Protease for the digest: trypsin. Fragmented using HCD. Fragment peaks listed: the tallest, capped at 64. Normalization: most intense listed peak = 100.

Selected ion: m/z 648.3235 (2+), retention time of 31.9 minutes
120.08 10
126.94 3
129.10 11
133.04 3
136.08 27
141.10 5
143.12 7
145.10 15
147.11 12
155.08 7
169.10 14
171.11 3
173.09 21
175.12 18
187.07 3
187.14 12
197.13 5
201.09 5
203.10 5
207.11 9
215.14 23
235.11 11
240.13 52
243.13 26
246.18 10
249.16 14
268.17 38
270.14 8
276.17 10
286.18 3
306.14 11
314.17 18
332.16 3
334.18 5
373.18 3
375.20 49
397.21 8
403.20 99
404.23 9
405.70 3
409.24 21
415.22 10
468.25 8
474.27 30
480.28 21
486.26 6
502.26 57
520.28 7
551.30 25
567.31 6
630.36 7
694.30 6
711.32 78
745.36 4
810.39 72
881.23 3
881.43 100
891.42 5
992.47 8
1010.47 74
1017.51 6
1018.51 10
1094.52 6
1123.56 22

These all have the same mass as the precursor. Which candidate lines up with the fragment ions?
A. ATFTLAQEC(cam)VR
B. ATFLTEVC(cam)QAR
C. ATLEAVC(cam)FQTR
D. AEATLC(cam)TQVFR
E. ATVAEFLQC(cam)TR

Choose C, ATLEAVC(cam)FQTR.

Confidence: confident
Fragment assignments:
175.12,y1
276.17,y2
404.23,y3
551.30,y4
711.32,y5
810.39,y6
405.70,y6++
881.43,y7
1010.47,y8
1123.56,y9
173.09,b2
286.18,b3
415.22,b4
486.26,b5
745.36,b7
694.30,y5-NH3
992.47,y8-H2O
155.08,b2-H2O
268.17,b3-H2O
397.21,b4-H2O
468.25,b5-H2O
567.31,b6-H2O
145.10,a2
143.12,int(AV-CO)
171.11,int(AV)
187.14,int(TL-CO)
197.13,int(TL-H2O)
201.09,int(EA)
215.14,int(TL)
243.13,int(LE)
314.17,int(LEA)
120.08,imm F
133.04,imm C(cam)